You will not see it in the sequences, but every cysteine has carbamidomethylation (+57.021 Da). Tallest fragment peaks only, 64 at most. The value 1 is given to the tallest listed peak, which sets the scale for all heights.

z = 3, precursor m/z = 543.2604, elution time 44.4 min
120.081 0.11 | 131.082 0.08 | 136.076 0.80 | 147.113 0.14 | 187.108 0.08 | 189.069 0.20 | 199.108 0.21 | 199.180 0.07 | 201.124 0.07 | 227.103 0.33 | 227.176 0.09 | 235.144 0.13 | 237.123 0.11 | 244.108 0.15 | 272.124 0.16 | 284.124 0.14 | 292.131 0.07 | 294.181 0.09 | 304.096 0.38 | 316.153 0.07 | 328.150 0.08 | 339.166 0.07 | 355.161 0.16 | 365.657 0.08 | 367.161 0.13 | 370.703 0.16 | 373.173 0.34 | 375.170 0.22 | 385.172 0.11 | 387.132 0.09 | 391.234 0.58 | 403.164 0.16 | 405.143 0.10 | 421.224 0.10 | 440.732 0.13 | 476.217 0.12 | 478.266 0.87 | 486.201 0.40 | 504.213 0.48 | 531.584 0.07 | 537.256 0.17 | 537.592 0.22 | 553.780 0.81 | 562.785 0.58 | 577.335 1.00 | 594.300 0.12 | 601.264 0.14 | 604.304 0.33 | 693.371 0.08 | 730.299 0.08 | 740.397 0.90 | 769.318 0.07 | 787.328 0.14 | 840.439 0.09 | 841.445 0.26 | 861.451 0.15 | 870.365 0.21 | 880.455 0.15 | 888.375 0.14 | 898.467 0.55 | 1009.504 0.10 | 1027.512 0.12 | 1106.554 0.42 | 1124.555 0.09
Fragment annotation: 147.113: y(1) +K, 294.181: y(2) +F, 391.234: y(3) +P, 478.266: y(4) +S, 577.335: y(5) +V, 740.397: y(6) +Y, 370.703: y(6)^2, 841.445: y(7) +T, 421.224: y(7)^2, 898.467: y(8) +G, 1027.512: y(9) +E, 1124.555: y(10) +P, 562.785: y(10)^2, 189.069: b(2) +MG, 304.096: b(3) +D, 403.164: b(4) +V, 504.213: b(5) +T, 601.264: b(6) +P, 787.328: b(8) +EG, 888.375: b(9) +T, 880.455: y(8)-H2O, 440.732: y(8)-H2O^2, 1009.504: y(9)-H2O, 1106.554: y(10)-H2O, 553.780: y(10)-H2O^2, 604.304: y(11)-H2O^2, 486.201: b(5)-H2O, 769.318: b(8)-H2O, 870.365: b(9)-H2O, 375.170: a(4), 476.217: a(5), 537.256: precursor-H2O^3, 187.108: int(VS), 199.108: int(TP), 201.124: int(VT), 227.103: int(PE), 272.124: int(GDV), 284.124: int(PEG), 316.153: int(DVT), 328.150: int(TPE), 373.173: int(GDVT), 385.172: int(TPEG), 120.081: immonium F, 136.076: immonium Y, 537.592: precursor-H2O^3 isotope
Rank 1: MGDVTPEGTYVSPFK - 0.99
Mods: none | Elemental formula: C73H110N16O24S | Calculated monoisotopic mass: 1626.7600 Da | Explained intensity: 87% | Species: Homo sapiens | Measured neutral mass: 1626.759 Da | Order taken from the database: M1-G2

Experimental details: Organism(s): Homo sapiens. The proteins underwent trypsin digestion. The method of fragmentation was HCD.